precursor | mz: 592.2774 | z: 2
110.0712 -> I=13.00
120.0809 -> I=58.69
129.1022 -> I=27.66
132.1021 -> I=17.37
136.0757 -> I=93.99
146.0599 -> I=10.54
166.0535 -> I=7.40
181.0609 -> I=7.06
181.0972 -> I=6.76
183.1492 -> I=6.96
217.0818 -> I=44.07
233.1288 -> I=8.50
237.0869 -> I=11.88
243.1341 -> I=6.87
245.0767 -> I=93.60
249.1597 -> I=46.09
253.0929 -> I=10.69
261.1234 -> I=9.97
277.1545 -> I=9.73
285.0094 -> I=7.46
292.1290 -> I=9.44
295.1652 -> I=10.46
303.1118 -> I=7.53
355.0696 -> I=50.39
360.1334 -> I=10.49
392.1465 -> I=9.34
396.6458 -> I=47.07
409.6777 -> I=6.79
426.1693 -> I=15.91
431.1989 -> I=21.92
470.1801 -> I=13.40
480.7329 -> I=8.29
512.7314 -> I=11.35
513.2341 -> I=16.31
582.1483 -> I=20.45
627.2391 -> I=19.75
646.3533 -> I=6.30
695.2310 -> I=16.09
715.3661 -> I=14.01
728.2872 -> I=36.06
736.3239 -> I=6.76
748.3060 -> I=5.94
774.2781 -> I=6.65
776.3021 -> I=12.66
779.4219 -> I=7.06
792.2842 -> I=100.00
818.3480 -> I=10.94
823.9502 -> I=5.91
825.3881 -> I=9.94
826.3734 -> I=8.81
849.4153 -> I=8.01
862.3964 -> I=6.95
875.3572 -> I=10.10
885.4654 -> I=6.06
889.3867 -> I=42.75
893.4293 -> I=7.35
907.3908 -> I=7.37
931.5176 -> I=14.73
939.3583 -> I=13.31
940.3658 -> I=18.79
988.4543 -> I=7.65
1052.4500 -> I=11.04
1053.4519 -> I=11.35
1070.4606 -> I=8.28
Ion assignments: 132.1021 [y1 +I], 295.1652 [y2 +Y], 513.2341 [y4 +M[Oxidation]A], 907.3908 [y7 +QEH], 1070.4606 [y8 +Y], 277.1545 [b2 +LY], 818.3480 [b6], 409.6777 [b6++], 889.3867 [b7 +A], 1052.4500 [b8 +Y], 825.3881 [b7-CH4SO], 988.4543 [b8-CH4SO], 249.1597 [a2], 110.0712 [H immonium], 136.0757 [Y immonium], 1053.4519 [b8 M+1]
Best hit: LYQEHM[Oxidation]AYI (confidence 0.99)
PTMs: oxidation on M6
Chemical formula: C54H78N12O16S
Theoretical neutral mass: 1182.5379 Da
Matched intensity: 27%
Protein's organism: Homo sapiens

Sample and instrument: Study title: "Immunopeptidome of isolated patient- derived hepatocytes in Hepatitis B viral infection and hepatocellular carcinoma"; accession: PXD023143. The material is from Homo sapiens. Experimental condition: extract: HLA-I bound peptides (immunoprecipitation). The peptides were not produced by a protease digestion step. Peptides were fragmented with HCD and the spectra were recorded on Orbitrap Fusion Lumos.